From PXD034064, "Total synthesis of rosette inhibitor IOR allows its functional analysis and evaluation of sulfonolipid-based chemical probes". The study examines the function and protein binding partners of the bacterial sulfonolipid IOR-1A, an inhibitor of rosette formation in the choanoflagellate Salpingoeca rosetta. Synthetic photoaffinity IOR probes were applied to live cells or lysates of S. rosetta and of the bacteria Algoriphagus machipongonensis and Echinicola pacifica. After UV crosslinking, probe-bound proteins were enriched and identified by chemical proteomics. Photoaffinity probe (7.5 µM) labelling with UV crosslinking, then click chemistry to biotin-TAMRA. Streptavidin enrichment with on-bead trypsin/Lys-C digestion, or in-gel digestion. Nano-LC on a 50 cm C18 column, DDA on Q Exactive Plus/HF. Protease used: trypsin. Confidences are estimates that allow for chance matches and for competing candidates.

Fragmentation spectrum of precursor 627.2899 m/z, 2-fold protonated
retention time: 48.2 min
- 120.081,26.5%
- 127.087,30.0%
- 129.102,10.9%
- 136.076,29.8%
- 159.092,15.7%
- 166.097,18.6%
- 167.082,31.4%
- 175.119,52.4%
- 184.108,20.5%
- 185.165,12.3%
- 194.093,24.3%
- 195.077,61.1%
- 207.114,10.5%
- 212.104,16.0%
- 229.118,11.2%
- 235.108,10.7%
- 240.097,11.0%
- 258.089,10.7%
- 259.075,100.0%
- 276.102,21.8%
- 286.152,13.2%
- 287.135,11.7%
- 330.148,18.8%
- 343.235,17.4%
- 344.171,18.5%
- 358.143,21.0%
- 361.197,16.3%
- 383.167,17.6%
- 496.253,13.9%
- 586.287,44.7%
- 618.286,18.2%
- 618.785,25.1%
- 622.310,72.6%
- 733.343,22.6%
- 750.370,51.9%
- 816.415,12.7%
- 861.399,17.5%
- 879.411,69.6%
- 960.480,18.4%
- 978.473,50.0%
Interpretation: QM[Oxidation]VEQGGFWR
Posterior probability: 99%
Other contenders: none
Mods: oxidation on M2; Calculated monoisotopic mass: 1252.5659 Da; Precursor mass error: -0.5 ppm; Matched intensity: 61%; Cleavages seen: 6 of 9; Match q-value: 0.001; Source protein: Dynein heavy chain, cytoplasmic (PTSG_06350, F2UCN3); Taxon: Salpingoeca rosetta; Neutral mass: 1252.565 Da
Fragment ions:
- 120.081,26.5% "imm F"
- 127.087,30.0% "?"
- 129.102,10.9% "?"
- 136.076,29.8% "?"
- 159.092,15.7% "imm W"
- 166.097,18.6% "?"
- 167.082,31.4% "?"
- 175.119,52.4% "y1+"
- 184.108,20.5% "?"
- 185.165,12.3% "?"
- 194.093,24.3% "?"
- 195.077,61.1% "?"
- 207.114,10.5% "?"
- 212.104,16.0% "b2-CH4SO+"
- 229.118,11.2% "VE internal"
- 235.108,10.7% "?"
- 240.097,11.0% "?"
- 258.089,10.7% "b2-H2O+"
- 259.075,100.0% "b2-NH3+"
- 276.102,21.8% "b2+"
- 286.152,13.2% "?"
- 287.135,11.7% "?"
- 330.148,18.8% "?"
- 343.235,17.4% "?"
- 344.171,18.5% "y2-NH3+"
- 358.143,21.0% "b3-NH3+"
- 361.197,16.3% "y2+"
- 383.167,17.6% "?"
- 496.253,13.9% "?"
- 586.287,44.7% "?"
- 618.286,18.2% "precursor-H2O++"
- 618.785,25.1% "precursor-NH3++"
- 622.310,72.6% "y5+"
- 733.343,22.6% "y6-NH3+"
- 750.370,51.9% "y6+"
- 816.415,12.7% "?"
- 861.399,17.5% "y7-H2O+"
- 879.411,69.6% "y7+"
- 960.480,18.4% "y8-H2O+"
- 978.473,50.0% "y8+"